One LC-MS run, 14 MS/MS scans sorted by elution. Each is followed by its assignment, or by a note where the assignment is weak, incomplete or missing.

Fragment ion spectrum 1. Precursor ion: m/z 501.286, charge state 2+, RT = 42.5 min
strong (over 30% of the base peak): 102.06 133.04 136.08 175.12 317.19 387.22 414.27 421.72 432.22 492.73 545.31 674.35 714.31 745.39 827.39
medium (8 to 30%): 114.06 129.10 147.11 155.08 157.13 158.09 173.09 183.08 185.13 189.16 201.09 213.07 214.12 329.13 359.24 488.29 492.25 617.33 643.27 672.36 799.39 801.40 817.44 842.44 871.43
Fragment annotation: 175.12 y1 +R | 488.29 y4 +VVD | 545.31 y5 +G | 674.35 y6 +E | 745.39 y7 +A | 158.09 y1-NH3 | 102.06 Imm-E
Sequence: KKAEGVVDR - 85%
Monoisotopic mass: 1000.5665 Da
Matched intensity: 29%
Measured neutral mass: 1000.557 Da

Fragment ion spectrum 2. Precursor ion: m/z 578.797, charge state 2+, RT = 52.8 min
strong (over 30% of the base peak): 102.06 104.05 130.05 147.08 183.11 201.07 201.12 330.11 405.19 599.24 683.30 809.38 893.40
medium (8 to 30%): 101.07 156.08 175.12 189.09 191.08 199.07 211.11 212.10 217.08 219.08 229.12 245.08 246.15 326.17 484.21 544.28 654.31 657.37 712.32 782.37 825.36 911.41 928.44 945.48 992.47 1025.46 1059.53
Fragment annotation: -
Sequence: unassigned
Measured neutral mass: 1155.579 Da

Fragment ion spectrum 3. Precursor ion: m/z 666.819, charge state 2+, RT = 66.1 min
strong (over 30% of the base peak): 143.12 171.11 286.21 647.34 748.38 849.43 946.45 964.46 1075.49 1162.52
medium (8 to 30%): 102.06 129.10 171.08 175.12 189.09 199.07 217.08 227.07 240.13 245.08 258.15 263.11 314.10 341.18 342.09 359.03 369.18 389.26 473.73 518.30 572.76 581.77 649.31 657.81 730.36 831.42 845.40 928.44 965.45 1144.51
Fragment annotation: 175.12 y1 +R | 518.30 y4 +ETL | 647.34 y5 +E | 748.38 y6 +T | 849.43 y7 +T | 946.45 y8 +D(-18.01) | 473.73 y8(2+) | 1075.49 y9 +E | 1162.52 y10 +S | 581.77 y10(2+) | 171.11 b2 +GL | 258.15 b3 +S | 831.42 y7-H2O | 928.44 y8-H2O | 1144.51 y10-H2O | 572.76 y10-H2O(2+) | 240.13 b3-H2O | 369.18 b4-H2O | 143.12 a2 | 657.81 precursor-H2O(2+) | 171.08 internal D(-18.01)T-CO | 189.09 internal SE-CO | 199.07 internal D(-18.01)T | 217.08 internal SE | 227.07 internal ED(-18.01) | 314.10 internal SED(-18.01) | 102.06 Imm-E
Sequence: GLSED(-18.01)TTEETLR - 85%
Monoisotopic mass: 1331.6205 Da
Matched intensity: 74%
Measured neutral mass: 1331.623 Da

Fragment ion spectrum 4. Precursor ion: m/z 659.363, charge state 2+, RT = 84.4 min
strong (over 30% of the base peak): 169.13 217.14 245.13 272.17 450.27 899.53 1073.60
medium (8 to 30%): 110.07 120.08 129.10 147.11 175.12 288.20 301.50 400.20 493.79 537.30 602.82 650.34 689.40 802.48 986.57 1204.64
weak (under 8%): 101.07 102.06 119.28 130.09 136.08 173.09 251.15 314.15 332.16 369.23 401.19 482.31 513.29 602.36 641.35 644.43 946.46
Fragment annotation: 175.12 y1 +R | 288.20 y2 +L | 602.36 y4 +K(+57.02)E | 689.40 y5 +S | 802.48 y6 +L | 899.53 y7 +P | 450.27 y7(2+) | 986.57 y8 +S | 493.79 y8(2+) | 1073.60 y9 +S | 537.30 y9(2+) | 1204.64 y10 +M | 602.82 y10(2+) | 245.13 b2 +IM | 332.16 b3 +S | 314.15 b3-H2O | 401.19 b4-H2O | 217.14 a2 | 102.06 Imm-E
Sequence: IMSSPLSK(+57.02)ELR - 65%; IMSSPLSKE(+57.02)LR - 5%
Same sequence; the site is what is uncertain.
Measured neutral mass: 1316.711 Da

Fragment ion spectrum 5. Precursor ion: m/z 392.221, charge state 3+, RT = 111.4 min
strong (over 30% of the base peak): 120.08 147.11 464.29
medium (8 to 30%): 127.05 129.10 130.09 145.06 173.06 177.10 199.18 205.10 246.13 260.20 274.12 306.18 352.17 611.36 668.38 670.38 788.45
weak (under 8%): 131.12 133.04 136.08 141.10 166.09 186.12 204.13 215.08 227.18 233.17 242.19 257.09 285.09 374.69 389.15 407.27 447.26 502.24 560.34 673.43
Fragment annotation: 147.11 y1 +K | 447.26 y3 +K(+57.02)D | 560.34 y4 +L | 673.43 y5 +I | 788.45 y6 +D | 274.12 b2 +IC(+57.02) | 502.24 b4 +LD | 129.10 y1-H2O | 130.09 y1-NH3 | 246.13 a2 | 389.15 internal C(+57.02)LD | 133.04 Imm-C(cam)
Sequence: IC(+57.02)LDILK(+57.02)DK - 70%
Measured neutral mass: 1173.641 Da

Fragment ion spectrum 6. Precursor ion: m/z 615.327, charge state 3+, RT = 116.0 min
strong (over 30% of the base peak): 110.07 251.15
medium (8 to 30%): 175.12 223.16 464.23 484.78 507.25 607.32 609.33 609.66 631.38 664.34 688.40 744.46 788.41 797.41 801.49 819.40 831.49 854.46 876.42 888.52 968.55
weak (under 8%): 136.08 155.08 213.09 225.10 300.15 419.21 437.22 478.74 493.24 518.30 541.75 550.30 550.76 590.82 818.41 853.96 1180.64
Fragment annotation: 175.12 y1 +R | 518.30 y4 +ETL | 631.38 y5 +I | 744.46 y6 +I | 831.49 y7 +S | 968.55 y8 +H | 484.78 y8(2+) | 1180.64 y10 +PD | 590.82 y10(2+) | 797.41 y13(2+) +E(+57.02)IN | 853.96 y14(2+) +L | 251.15 b2 +HL | 437.22 b3 +E(+57.02) | 550.30 b4 +I | 664.34 b5 +N | 876.42 b7 +PD | 507.25 b8(2+) +H | 550.76 b9(2+) +S | 788.41 y13-H2O(2+) | 419.21 b3-H2O | 541.75 b9-H2O(2+) | 223.16 a2 | 609.33 precursor-H2O(3+) | 609.66 precursor-NH3(3+) | 213.09 internal PD | 225.10 internal HS | 300.15 internal LE(+57.02) | 110.07 Imm-H | 854.46 y14(2+) isotope
Sequence: HLE(+57.02)INPDHSIIETLR - 90%
Monoisotopic mass: 1842.9588 Da
Matched intensity: 82%
Measured neutral mass: 1842.959 Da

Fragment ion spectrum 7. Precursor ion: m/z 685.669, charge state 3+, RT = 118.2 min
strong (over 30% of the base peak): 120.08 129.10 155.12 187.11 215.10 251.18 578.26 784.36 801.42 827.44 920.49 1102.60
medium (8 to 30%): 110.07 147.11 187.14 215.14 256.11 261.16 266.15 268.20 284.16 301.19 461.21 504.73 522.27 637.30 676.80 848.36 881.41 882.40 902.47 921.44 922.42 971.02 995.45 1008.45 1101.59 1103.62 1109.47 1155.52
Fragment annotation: 801.42 y6 | 902.47 y7 +T | 215.14 b2 +LT | 187.14 a2 | 120.08 Imm-F
Sequence: LTDFGFC(+57.02)AQITPEQSK(+57.02)R - 35%
Measured neutral mass: 2053.985 Da

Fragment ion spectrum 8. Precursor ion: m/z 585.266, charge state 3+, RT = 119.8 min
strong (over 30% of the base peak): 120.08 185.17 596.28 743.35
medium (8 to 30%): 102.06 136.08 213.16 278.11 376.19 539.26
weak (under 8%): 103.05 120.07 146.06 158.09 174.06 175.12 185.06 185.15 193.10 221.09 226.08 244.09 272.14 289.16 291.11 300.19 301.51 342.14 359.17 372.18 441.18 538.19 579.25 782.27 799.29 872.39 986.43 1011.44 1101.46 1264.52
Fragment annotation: 175.12 y1 +R | 289.16 y2 +N | 376.19 y3 +S | 539.26 y4 +Y | 596.28 y5 +G | 743.35 y6 +F | 372.18 y6(2+) | 872.39 y7 +E | 986.43 y8 +N | 1101.46 y9 +D | 1264.52 y10 +Y | 213.16 b2 +LV | 300.19 b3 +S | 1011.44 b8 | 158.09 y1-NH3 | 272.14 y2-NH3 | 359.17 y3-NH3 | 185.17 a2 | 579.25 precursor-H2O(3+) | 193.10 internal GY-CO | 221.09 internal GY | 226.08 internal NE-H2O | 244.09 internal NE | 278.11 internal SW(+3.99) | 441.18 internal SW(+3.99)Y | 102.06 Imm-E | 120.08 Imm-F | 136.08 Imm-Y
Sequence: LVSW(+3.99)YDNEFGYSNR - 90%
Monoisotopic mass: 1752.7744 Da
Matched intensity: 90%
Measured neutral mass: 1752.776 Da

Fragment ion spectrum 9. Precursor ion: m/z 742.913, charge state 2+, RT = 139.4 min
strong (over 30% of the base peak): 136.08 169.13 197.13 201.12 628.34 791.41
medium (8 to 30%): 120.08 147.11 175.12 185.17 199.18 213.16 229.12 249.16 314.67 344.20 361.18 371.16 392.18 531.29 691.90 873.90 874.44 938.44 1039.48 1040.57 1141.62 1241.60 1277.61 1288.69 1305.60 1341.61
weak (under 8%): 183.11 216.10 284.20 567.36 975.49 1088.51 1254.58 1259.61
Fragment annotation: 147.11 y1 +K | 567.36 y5 | 1040.57 y10 | 1141.62 y11 +T | 1288.69 y12 +F | 197.13 b2 +(+26.02)-VA | 344.20 b3 +F | 169.13 a2 | 120.08 Imm-F
Sequence: (+26.02)-VAFTGSTEVGHLIK - 35%
Measured neutral mass: 1483.811 Da

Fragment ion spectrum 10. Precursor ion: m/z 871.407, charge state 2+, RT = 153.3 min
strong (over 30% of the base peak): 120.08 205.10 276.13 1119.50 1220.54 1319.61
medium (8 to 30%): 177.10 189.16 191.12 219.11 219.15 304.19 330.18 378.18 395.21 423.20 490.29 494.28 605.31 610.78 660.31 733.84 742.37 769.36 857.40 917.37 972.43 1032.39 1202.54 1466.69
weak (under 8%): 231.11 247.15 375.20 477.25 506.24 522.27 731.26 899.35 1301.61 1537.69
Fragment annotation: 1220.54 y10 | 610.78 y10(2+) | 1319.61 y11 +V | 660.31 y11(2+) | 1466.69 y12 +F | 733.84 y12(2+) | 769.36 y13(2+) +A | 205.10 b2 +GF | 276.13 b3 +A | 423.20 b4 +F | 522.27 b5 +V | 1202.54 y10-H2O | 1301.61 y11-H2O | 177.10 a2 | 395.21 a4 | 494.28 a5 | 191.12 internal FA-CO | 219.11 internal FA | 219.15 internal FV-CO | 247.15 internal FV | 120.08 Imm-F
Sequence: GFAFVEFETQ(-17.03)EQAQK - 10%; GFAFVEFETQEQ(-17.03)AQK - 10%; GFAFVEFETQEQAQ(-17.03)K - 10%
Same sequence; the site is what is uncertain.
Measured neutral mass: 1740.799 Da

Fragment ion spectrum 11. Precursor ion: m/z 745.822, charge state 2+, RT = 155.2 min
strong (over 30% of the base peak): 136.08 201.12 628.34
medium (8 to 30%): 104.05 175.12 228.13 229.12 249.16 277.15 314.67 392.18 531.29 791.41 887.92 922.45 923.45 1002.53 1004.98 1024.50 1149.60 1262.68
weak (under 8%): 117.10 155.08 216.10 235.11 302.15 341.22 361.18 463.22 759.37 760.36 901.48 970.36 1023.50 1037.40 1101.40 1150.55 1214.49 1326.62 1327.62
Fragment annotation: 970.36 y7 | 1101.40 y8 +M | 1214.49 y9 +I | 277.15 b2 +LY | 1037.40 y8-CH4SO | 249.16 a2 | 104.05 Imm-M | 136.08 Imm-Y
Sequence: LYIMDWMDEM(+15.99)K - 35%; LYIMDWM(+15.99)DEMK - 20%
Same sequence; the site is what is uncertain.
Measured neutral mass: 1489.629 Da

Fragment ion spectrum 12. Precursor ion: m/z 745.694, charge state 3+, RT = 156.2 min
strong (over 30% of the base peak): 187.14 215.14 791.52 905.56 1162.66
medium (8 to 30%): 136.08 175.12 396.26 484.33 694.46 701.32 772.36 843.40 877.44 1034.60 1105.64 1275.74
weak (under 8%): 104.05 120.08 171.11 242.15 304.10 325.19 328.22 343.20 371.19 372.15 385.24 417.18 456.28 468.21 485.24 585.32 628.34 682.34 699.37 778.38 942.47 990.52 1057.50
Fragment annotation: 175.12 y1 +R | 701.32 y5 | 772.36 y6 +A | 843.40 y7 +A | 942.47 y8 +V | 1057.50 y9 +D | 778.38 b7 | 877.44 b8 +V | 990.52 b9 +I | 242.15 internal VAA | 304.10 internal GMD | 417.18 internal IGMD | 104.05 Imm-M | 120.08 Imm-F | 136.08 Imm-Y
Sequence: AGYSDK(+57.02)VVIGMDVAASEFYR - 60%; (+57.02)-AGYSDKVVIGMDVAASEFYR - 10%
Same sequence; the site is what is uncertain.
Measured neutral mass: 2234.060 Da

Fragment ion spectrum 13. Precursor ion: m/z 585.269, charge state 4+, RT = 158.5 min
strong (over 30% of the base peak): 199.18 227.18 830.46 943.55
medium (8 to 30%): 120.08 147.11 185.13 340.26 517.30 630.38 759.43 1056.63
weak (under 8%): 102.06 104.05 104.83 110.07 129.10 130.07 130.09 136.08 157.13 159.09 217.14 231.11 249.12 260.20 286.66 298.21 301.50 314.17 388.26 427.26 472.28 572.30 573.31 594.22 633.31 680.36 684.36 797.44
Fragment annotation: 147.11 y1 +K | 680.36 y6 | 633.31 y11(2+) | 594.22 b5 | 129.10 y1-H2O | 130.09 y1-NH3 | 102.06 a1 | 104.05 Imm-M | 110.07 Imm-H | 120.08 Imm-F | 136.08 Imm-Y
Sequence: EHDDPMAYIHFTAEGEVTFK selected as M+1 - 60%
Measured neutral mass: 2337.047 Da (M+1 peak)

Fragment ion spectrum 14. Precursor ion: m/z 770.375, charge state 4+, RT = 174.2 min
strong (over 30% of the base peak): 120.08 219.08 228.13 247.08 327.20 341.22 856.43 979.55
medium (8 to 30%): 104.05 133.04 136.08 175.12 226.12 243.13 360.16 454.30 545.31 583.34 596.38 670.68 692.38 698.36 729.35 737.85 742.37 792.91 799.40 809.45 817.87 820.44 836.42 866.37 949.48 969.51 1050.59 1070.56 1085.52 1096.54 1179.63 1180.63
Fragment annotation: 175.12 y1 +R | 583.34 y5 | 698.36 y6 +D | 799.40 y7 +T | 856.43 y8 +G | 969.51 y9 +I | 1070.56 y10 +T | 737.85 y14(2+) | 817.87 y15(2+) +C(+57.02) | 228.13 b2 +LN | 327.20 b3 +V | 596.38 b6 +VGL | 729.35 y14-NH3(2+) | 1050.59 b11-NH3 | 219.08 internal DM-CO | 247.08 internal DM | 104.05 Imm-M | 120.08 Imm-F | 133.04 Imm-C(cam)
Sequence: LNVVGLVGSIDNDFC(+57.02)GTDMTIGTDSALHR selected as M+1 - 90%
Monoisotopic mass: 3076.4594 Da
Matched intensity: 62%
Measured neutral mass: 3077.471 Da (M+1 peak)

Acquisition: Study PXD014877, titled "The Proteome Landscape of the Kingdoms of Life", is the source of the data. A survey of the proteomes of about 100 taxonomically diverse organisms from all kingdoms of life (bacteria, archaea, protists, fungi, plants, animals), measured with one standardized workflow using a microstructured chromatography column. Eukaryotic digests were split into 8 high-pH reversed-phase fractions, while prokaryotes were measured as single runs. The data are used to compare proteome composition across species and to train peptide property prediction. Sample conditions: organism: Gallus gallus; fraction: high-pH fraction 7. Protein cleavage by trypsin. The measurements used Q Exactive as the mass spectrometer and HCD for fragmentation.